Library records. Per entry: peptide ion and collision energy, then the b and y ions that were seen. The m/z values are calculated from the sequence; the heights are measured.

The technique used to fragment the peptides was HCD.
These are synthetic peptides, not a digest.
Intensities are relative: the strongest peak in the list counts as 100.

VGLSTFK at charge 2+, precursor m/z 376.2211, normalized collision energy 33
147.113  46.6 y1
157.097  17.0 b2
294.181  59.1 y2
357.213  4.1 b4
395.229  23.4 y3
482.261  47.4 y4
595.345  14.6 y5
652.366  100.0 y6

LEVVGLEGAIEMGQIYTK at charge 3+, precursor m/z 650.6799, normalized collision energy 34
147.113  44.4 y1
243.134  100.0 b2
248.160  22.2 y2
342.202  29.6 b3
411.224  57.8 y3
498.292  23.7 b5
524.308  26.0 y4
611.376  22.4 b6
670.332  9.2 y12²⁺
709.388  72.8 y6
797.440  17.9 b8
840.428  62.1 y7
868.477  26.4 b9
969.471  81.1 y8
1082.555  23.8 y9
1210.614  10.5 y11

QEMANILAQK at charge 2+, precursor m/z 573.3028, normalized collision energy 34
147.113  62.9 y1
258.108  33.8 b2
275.171  39.6 y2
346.208  100.0 y3
389.149  9.4 b3
459.293  76.5 y4
572.377  33.7 y5
574.229  2.7 b5
686.420  58.2 y6
687.313  3.1 b6
757.457  74.4 y7
888.497  62.1 y8
999.493  2.4 b9
1017.540  14.9 y9

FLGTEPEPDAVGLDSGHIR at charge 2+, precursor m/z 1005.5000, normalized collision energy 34
175.119  7.3 y1
261.160  21.5 b2
288.203  2.8 y2
318.181  8.9 b3
419.229  3.5 b4
425.262  2.6 y3
482.283  4.4 y4
548.271  3.5 b5
569.315  39.1 y5
618.820  14.7 y12²⁺
684.342  9.7 y6
731.868  8.2 y14²⁺
774.367  1.4 b7
797.426  4.5 y7
854.448  49.0 y8
953.516  15.8 y9
1024.553  38.7 y10
1139.580  7.6 y11
1236.633  76.4 y12
1365.676  6.5 y13
1462.729  100.0 y14
1591.771  5.7 y15
1749.840  4.0 y17

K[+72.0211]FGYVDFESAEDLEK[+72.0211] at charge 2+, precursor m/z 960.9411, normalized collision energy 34
348.192  41.4 b2
405.213  100.0 b3
461.261  12.6 y3
568.277  9.5 b4
576.288  12.5 y4
705.330  18.1 y5
776.367  13.4 y6
782.372  4.4 b6
863.399  31.9 y7
992.442  15.2 y8
1139.510  23.9 y9
1254.537  43.2 y10
1353.606  29.3 y11
1516.669  5.9 y12
1573.690  22.5 y13
1573.706  22.5 b13
1720.759  4.1 y14

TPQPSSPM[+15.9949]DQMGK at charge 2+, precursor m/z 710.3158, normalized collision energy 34
147.113  16.0 y1
199.108  20.6 b2
204.134  20.4 y2
327.166  13.2 b3
463.233  11.2 y4
547.236  15.5 y10²⁺
659.792  9.9 y12²⁺
822.348  28.5 y7
996.412  17.6 y9
1093.465  100.0 y10